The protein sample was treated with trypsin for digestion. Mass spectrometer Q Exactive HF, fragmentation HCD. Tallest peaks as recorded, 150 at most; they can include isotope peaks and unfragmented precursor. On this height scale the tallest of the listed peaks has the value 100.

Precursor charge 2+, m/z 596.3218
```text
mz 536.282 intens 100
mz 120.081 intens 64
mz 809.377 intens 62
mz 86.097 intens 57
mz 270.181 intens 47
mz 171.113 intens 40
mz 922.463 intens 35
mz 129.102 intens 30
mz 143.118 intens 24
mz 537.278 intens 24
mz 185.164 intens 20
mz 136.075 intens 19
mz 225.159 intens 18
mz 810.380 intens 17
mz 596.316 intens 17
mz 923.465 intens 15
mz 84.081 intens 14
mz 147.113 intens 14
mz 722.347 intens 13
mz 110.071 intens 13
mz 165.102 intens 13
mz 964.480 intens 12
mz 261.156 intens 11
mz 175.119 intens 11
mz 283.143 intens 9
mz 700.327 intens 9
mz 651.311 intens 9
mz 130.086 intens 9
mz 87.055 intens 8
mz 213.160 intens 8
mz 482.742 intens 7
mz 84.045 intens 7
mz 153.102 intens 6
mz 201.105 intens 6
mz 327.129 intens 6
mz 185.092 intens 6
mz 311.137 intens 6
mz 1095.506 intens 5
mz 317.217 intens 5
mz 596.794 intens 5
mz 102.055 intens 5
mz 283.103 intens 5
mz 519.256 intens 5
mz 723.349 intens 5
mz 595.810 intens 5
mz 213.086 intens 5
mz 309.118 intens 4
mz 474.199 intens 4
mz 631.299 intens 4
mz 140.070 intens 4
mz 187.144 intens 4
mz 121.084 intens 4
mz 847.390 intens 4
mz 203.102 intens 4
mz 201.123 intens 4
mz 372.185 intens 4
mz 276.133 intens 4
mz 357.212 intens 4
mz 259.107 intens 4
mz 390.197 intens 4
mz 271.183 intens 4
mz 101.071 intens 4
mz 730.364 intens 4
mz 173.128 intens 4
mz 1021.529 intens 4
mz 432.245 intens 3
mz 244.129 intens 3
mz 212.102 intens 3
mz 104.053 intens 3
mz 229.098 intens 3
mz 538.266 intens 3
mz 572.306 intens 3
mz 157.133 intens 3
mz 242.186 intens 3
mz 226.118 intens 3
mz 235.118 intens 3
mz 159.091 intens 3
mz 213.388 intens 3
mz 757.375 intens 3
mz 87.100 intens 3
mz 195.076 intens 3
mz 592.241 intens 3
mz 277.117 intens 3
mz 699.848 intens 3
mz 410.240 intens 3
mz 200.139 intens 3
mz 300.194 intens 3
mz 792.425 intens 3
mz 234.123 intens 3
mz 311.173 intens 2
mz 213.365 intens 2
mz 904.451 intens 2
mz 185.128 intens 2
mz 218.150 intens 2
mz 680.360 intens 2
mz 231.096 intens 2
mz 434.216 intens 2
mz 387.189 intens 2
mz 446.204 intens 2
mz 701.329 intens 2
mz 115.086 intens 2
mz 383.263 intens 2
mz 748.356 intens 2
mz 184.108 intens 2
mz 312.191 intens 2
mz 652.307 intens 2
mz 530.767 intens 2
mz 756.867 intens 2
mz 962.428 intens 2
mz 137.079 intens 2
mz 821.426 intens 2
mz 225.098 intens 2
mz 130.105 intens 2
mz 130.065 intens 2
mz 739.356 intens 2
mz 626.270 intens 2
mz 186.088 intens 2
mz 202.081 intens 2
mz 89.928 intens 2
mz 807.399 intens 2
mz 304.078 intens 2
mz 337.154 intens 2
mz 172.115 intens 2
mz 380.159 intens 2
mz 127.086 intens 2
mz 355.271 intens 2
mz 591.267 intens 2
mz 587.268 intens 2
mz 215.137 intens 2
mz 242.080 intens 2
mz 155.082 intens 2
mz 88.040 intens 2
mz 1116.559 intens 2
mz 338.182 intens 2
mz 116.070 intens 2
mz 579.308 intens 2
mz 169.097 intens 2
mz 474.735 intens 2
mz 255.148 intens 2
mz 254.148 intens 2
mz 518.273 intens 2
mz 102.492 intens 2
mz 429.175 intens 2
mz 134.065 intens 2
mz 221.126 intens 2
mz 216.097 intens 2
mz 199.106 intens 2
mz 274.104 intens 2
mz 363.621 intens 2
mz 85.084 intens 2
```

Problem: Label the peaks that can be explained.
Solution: y1 (175.119), y2 (338.182), y5 (651.311), y6 (722.347), y8 (922.463), y9 (1021.529), b2 (171.113), b3 (270.181), b4 (357.212), y8-H2O (904.451), b2-H2O (153.102), a2 (143.118), a3 (242.186), internal-IVS (300.194), L/I immonium (86.097), D immonium (88.040), Y immonium (136.075), L/I immonium M+1 (87.100), Y immonium M+1 (137.079), b2 M+1 (172.115), b3 M+1 (271.183), y6 M+1 (723.349), y8 M+1 (923.465)

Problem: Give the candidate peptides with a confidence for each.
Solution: GIVSIAPTDYR (near certain)

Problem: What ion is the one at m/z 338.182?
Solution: Identity of m/z 338.182: y2 - the last 2 residues (YR), charge 1+.

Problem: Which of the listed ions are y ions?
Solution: y1, y2, y5, y6, y8 and y9.